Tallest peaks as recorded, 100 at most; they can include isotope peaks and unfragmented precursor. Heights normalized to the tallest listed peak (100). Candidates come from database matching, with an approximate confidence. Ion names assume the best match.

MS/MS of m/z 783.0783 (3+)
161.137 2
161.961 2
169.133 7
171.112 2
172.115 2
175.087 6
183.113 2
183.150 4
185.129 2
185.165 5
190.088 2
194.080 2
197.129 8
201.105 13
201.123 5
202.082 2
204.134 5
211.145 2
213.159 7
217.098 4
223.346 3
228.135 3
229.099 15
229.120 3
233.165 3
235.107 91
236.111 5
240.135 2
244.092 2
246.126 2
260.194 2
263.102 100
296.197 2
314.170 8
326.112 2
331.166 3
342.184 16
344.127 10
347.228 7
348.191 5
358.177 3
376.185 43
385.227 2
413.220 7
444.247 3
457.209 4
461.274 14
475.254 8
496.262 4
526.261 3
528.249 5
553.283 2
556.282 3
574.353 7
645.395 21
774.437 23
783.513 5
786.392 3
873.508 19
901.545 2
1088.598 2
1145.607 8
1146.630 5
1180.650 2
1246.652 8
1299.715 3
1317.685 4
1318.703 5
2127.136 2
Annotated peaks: y_2 (260.194), y_3 (347.228), y_4 (461.274), y_5 (574.353), y_6 (645.395), y_7 (774.437), y_8 (873.508), y_11 (1088.598), y_12 (1145.607), y_13 (1246.652), y_14 (1317.685), b_2 (263.102), b_3 (376.185), b_4 (475.254), b_7 (786.392), y_4-NH3 (444.247), y_14-H2O (1299.715), b_3-H2O (358.177), a_2 (235.107), a_3 (348.191), AV internal (171.112), SL-H2O internal (183.113), LA internal (185.129), IV-CO internal (185.165), PM-CO internal (201.105), SL internal (201.123), NS internal (202.082), IV internal (213.159), IN internal (228.135), PM internal (229.099), VE internal (229.120), VVD internal (314.170), PML internal (342.184), DPM internal (344.127), PMLA internal (413.220), DPML internal (457.209), a_2 isotope (236.111)
ID: DFIVVDPMLATGGSAVEAINSLK
P(correct): 0.99
Other candidates: nothing close
PTMs: none | Elemental formula: C104H171N25O34S | Calculated monoisotopic mass: 2346.2141 Da | Precursor error: -0.4 ppm | Backbone bonds with an ion: 15 of 22 | Measured neutral mass: 2346.213 Da | Order not shown by the fragments: D1-F2, V5-P7, M8-L9, G13-A15, L22-K23

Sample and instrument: Species of origin: Priestia megaterium NBRC 15308 = ATCC 14581. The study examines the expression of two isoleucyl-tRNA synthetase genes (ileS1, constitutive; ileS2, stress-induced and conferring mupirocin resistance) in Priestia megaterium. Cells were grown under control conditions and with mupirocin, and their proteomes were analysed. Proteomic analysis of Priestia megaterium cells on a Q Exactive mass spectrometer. Conditions of this sample: strain: NBRC 15308 (ATCC 14581). Proteolytic enzyme: trypsin. Spectra from Q Exactive.